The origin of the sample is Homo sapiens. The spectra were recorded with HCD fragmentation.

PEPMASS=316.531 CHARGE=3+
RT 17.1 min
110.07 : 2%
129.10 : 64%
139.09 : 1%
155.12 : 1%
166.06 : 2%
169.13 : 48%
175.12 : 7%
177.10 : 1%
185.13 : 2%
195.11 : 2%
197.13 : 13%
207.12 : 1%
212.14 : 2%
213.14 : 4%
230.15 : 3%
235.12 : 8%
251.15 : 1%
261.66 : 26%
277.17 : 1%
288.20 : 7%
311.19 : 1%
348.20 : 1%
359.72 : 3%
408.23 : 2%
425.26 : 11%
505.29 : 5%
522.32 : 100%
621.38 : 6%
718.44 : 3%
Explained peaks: y1 +R (175.12), y2 +L (288.20), y3 +H (425.26), y3^2+ (213.14), y4 +P (522.32), y4^2+ (261.66), y5 +V (621.38), y5^2+ (311.19), y6 +P (718.44), y6^2+ (359.72), b2 +TK (230.15), y3-NH3 (408.23), y4-NH3 (505.29), b2-H2O (212.14), internal PV-CO (169.13), internal PV (197.13), internal PH-CO (207.12), internal PH (235.12), internal HL (251.15), internal PHL (348.20), immonium H (110.07)
Proposed sequence: TKPVPHLR
Probability correct: 98%
Other contenders: -
Modifications: none | Theoretical neutral mass: 946.5712 Da | Explained intensity: 77% | Organism: Homo sapiens | Measured neutral mass: 946.571 Da